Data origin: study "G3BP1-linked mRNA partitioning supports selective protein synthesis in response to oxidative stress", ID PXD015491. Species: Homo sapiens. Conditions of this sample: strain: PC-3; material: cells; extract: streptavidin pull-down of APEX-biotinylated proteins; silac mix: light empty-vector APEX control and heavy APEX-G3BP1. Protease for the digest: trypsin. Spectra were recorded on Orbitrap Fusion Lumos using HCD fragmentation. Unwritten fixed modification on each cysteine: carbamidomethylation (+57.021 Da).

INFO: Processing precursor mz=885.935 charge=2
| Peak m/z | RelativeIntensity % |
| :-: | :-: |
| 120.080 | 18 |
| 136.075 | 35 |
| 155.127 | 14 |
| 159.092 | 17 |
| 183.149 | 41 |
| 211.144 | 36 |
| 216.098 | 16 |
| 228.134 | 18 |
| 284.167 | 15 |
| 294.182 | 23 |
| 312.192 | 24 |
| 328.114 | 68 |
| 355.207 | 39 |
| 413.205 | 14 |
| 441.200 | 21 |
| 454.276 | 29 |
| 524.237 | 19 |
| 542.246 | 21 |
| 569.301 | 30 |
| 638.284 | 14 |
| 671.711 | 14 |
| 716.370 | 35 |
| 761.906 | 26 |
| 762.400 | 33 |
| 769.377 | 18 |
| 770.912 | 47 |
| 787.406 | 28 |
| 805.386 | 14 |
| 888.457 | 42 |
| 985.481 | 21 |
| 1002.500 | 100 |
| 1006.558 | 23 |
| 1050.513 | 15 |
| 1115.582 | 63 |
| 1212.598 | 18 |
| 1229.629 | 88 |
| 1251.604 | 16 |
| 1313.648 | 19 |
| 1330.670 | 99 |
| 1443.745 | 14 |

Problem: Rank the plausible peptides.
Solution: DDPLTNLNTAFDVAEK(+8.01)
Confidence: 99%

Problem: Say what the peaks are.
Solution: 155.127 is y1; 284.167 is y2; 355.207 is y3; 454.276 is y4; 569.301 is y5; 716.370 is y6; 787.406 is y7; 888.457 is y8; 1002.500 is y9; 1115.582 is y10; 1229.629 is y11; 1330.670 is y12; 1443.745 is y13; 770.912 is y14(2+); 328.114 is b3; 441.200 is b4; 542.246 is b5; 769.377 is b7; 985.481 is y9-NH3; 1212.598 is y11-NH3; 1313.648 is y12-NH3; 761.906 is y14-H2O(2+); 762.400 is y14-NH3(2+); 524.237 is b5-H2O; 638.284 is b6-H2O; 413.205 is a4; 183.149 is internal PL-CO; 211.144 is internal PL; 216.098 is internal TN; 228.134 is internal NL; 294.182 is internal PLT-H2O; 312.192 is internal PLT; 120.080 is F immonium